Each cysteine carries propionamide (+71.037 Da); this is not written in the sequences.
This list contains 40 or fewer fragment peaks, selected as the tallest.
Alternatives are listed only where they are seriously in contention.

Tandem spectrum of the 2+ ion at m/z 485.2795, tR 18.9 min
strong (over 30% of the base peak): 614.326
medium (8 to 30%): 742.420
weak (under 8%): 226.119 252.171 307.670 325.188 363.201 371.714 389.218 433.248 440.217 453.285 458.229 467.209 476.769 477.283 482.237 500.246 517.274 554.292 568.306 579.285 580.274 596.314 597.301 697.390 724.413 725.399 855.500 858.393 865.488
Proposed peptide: NIKPQVDR, high
Theoretical neutral mass: 968.5403 Da
Error: +4.2 ppm
Matched intensity: 88%
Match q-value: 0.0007
Organism: Homo sapiens
Precursor neutral mass: 968.544 Da
Specificity: one end was not made by the enzyme
Peak assignments:
389.218,y3
517.274,y4
614.326,y5
307.670,y5(2+)
742.420,y6
371.714,y6(2+)
855.500,y7
453.285,b4
500.246,y4-NH3
596.314,y5-H2O
597.301,y5-NH3
724.413,y6-H2O
725.399,y6-NH3
363.201,y6-NH3(2+)
476.769,parent-NH3(2+)
226.119,int(PQ)
325.188,int(PQV)
440.217,int(PQVD)

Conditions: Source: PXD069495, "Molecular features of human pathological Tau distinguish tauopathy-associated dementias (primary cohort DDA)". Derived from Homo sapiens. Protease: trypsin. Measurements were performed with timsTOF Pro as the instrument.